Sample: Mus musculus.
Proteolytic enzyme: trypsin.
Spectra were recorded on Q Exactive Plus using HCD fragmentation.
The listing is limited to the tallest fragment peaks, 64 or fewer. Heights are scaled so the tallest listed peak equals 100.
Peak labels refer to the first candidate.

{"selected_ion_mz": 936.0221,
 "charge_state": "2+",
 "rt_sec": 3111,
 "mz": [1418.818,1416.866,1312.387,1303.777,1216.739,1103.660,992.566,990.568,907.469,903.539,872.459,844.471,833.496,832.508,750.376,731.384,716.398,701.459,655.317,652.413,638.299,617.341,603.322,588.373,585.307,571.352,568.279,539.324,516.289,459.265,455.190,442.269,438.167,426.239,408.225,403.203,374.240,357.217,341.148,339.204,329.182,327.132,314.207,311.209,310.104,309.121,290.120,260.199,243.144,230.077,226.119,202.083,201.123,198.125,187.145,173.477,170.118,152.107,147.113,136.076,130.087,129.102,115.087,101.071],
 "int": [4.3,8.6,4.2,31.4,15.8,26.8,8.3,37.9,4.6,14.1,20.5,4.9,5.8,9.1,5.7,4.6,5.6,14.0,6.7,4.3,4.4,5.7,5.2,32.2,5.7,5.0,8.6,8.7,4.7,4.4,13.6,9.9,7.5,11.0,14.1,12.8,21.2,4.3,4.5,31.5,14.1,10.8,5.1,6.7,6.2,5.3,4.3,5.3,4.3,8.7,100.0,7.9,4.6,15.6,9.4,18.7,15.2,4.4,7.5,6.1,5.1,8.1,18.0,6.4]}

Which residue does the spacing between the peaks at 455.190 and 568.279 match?
The spacing of 113.089 matches leucine or isoleucine (L/I), whose residue mass is 113.084.

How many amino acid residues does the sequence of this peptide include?
It contains 16 residues.

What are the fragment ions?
{"y1+ +K": 147.11, "y2+ +L": 260.20, "y3+ +N": 374.24, "y4+ +K[hydroxyisobutyryl]": 588.37, "y5+ +I": 701.46, "y6+ +M": 832.51, "y7+ +A": 903.54, "y8+ +S": 990.57, "y9+ +I": 1103.66, "y10+ +L": 1216.74, "y11+ +S": 1303.78, "y12+ +L": 1416.87, "b2+ +ND": 230.08, "b3+ +P": 327.13, "b4+ +Q": 455.19, "b5+ +L": 568.28, "b6+ +S": 655.32, "y1-H2O+": 129.10, "y1-NH3+": 130.09, "y3-NH3+": 357.22, "y4-NH3+": 571.35, "b3-H2O+": 309.12, "b3-NH3+": 310.10, "b4-NH3+": 438.17, "b7-H2O+": 750.38, "a2+": 202.08, "internal PQ-CO": 198.13, "internal LS": 201.12, "internal PQ": 226.12, "internal SAM": 290.12, "internal LSL": 314.21, "internal K[hydroxyisobutyryl]N": 329.18, "internal PQL": 339.20, "internal DPQ": 341.15, "internal ISAM": 403.20, "internal PQLS": 426.24, "internal IK[hydroxyisobutyryl]N": 442.27, "internal MIK[hydroxyisobutyryl]": 459.27, "internal PQLSL": 539.32, "immonium Q": 101.07}

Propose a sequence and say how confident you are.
{"NDPQLSLISAMIK[hydroxyisobutyryl]NLK": 0.90}

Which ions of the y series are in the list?
y1, y2, y3, y4, y5, y6, y7, y8, y9, y10, y11 and y12.